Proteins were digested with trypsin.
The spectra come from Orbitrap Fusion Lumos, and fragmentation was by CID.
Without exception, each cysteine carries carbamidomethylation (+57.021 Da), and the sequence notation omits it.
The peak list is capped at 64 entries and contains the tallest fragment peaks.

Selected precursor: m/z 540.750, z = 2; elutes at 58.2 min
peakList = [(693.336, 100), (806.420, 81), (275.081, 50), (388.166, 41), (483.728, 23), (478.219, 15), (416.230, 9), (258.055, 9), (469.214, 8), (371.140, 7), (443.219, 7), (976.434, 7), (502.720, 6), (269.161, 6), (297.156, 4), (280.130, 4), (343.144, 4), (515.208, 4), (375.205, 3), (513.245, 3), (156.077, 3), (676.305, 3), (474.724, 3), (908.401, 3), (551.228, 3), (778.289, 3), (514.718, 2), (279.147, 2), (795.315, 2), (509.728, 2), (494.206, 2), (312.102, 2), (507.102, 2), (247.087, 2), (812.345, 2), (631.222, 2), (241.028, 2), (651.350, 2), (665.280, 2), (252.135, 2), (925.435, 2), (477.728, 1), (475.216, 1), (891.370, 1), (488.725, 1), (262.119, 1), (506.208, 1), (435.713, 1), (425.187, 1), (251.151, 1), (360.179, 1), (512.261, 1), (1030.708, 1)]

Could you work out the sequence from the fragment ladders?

In neutral form, the 2+ precursor at m/z 540.750 has a mass of 1079.485 Da.

y fragments, read from the C-terminus, starting with one water and one proton (19.018):
y1 156.077: +137.059 = H
y2 269.161: +113.084 = L/I
y3 416.230: +147.069 = F
y5 693.336: +277.106 = tentatively N + Y, order unknown
y6 806.420: +113.084 = L/I
Interval from the last y ion to the full peptide (MH+): 274.07 = tentatively C(+57.02) + N, order unknown

b series, reading in from the N-terminus, initial value a proton (1.007):
b2 275.081: +274.074 = tentatively C(+57.02) + N, order unknown
b3 388.166: +113.085 = L/I
b4 551.228: +163.062 = Y
b6 812.345: +261.117 = tentatively F + N, order unknown
MH+ - H2O - last b ion: 250.14 = tentatively H + L/I, order unknown

Given the precursor mass, the b ion at 551.228 and the y ion at 416.230 break bonds that are 114.04 apart: N

The steps fix <gap 274.074>LYNFLH, where a mass stands for residues that they leave open. Leu and Ile weigh the same, so both are written L.

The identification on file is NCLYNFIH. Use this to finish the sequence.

274.074 Da is NC(cam), whose residues add up to 274.074.
The peptide's calculated mass is 1079.486 Da.

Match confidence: 99%
Ions assigned: 156.077 (y1); 269.161 (y2); 416.230 (y3); 693.336 (y5); 806.420 (y6); 483.728 (y7^2+); 275.081 (b2); 388.166 (b3); 551.228 (b4); 812.345 (b6); 251.151 (y2-H2O); 512.261 (y4-H2O); 513.245 (y4-NH3); 676.305 (y5-NH3); 475.216 (y7-NH3^2+); 258.055 (b2-NH3); 371.140 (b3-NH3); 795.315 (b6-NH3); 908.401 (b7-NH3); 247.087 (a2); 262.119 (NF internal); 375.205 (NFI internal)